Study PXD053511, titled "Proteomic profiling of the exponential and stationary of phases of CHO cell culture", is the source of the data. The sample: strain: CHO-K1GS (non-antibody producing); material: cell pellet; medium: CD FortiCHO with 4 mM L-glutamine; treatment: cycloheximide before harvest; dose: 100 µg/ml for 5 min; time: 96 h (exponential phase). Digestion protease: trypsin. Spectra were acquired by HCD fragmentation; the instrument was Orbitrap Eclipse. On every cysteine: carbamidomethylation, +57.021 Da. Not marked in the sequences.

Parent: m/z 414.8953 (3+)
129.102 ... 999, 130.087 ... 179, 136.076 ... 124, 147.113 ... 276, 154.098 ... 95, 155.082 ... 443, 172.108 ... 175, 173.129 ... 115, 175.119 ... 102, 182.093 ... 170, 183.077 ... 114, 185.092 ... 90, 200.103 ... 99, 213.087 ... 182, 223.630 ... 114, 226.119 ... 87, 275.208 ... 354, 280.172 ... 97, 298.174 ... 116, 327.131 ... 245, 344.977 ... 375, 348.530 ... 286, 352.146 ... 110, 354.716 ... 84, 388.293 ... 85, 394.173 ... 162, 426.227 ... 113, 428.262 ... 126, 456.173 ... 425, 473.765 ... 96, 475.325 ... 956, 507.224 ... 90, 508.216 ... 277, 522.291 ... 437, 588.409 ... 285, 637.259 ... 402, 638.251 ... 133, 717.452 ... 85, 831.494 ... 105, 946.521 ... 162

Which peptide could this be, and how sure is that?
QAPDNEISIKK
Probability: 99%

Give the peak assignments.
147.113,y1 +K
275.208,y2 +K
388.293,y3 +I
475.325,y4 +S
588.409,y5 +I
717.452,y6 +E
831.494,y7 +N
946.521,y8 +D
473.765,y8²⁺
522.291,y9²⁺ +P
348.530,y9³⁺
200.103,b2 +QA
129.102,y1-H2O
130.087,y1-NH3
182.093,b2-H2O
183.077,b2-NH3
394.173,b4-H2O
508.216,b5-H2O
637.259,b6-H2O
172.108,a2
185.092,int PD-CO
213.087,int PD
327.131,int PDN
456.173,int PDNE